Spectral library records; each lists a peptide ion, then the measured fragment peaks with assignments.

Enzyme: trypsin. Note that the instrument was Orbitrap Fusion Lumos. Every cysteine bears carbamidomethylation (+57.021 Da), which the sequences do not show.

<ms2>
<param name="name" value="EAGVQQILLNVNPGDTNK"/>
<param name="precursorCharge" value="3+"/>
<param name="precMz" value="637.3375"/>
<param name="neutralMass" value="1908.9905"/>
<MZ>159.1124 175.1185 183.0762 187.1071 199.1798 201.1232 223.1549 226.1543 228.1338 242.1490 244.1651 251.1492 256.1270 284.1410 311.1718 339.1683 362.2038 364.2346 408.1440 492.2895 513.2401 521.7881 522.2897 534.2469 565.3138 595.2786 613.2932 614.2827 619.8008 631.3033 651.3425 703.1207 708.3589 726.3642 728.4271 732.3719 745.3470 761.4674 818.4855 819.4746 827.4091 839.4532 844.4111 845.4394 850.4713 853.3705 888.4268 889.4143 910.5599 917.5560 941.4598 958.4540 960.4764 971.3845 1001.4989 1023.6557 1030.6324 1071.5280 1072.5105 1088.5406 1098.5142 1158.6006 1255.5974 1273.6299</MZ>
<int>42 52 13 23 14 17 34 20 16 13 84 49 16 15 25 17 18 14 14 15 21 43 89 16 15 41 30 15 18 187 15 14 27 23 27 20 35 22 35 14 19 15 18 18 16 13 52 14 16 71 17 21 17 19 14 57 32 29 17 45 26 130 54 1000</int>
<ion>"" "" "b2-H2O" "" "" "" "" "" "" "" "" "" "" "" "" "b4-H2O" "y3" "" "" "" "" "" "" "y5" "" "b6-H2O" "b6" "y6-NH3" "" "y6" "" "" "b7-H2O" "b7" "" "" "y7" "" "" "" "" "b8" "y8" "" "" "" "" "" "" "" "" "y9" "" "" "" "" "" "y10" "" "" "" "" "" ""</ion>
</ms2>
Confidence: secure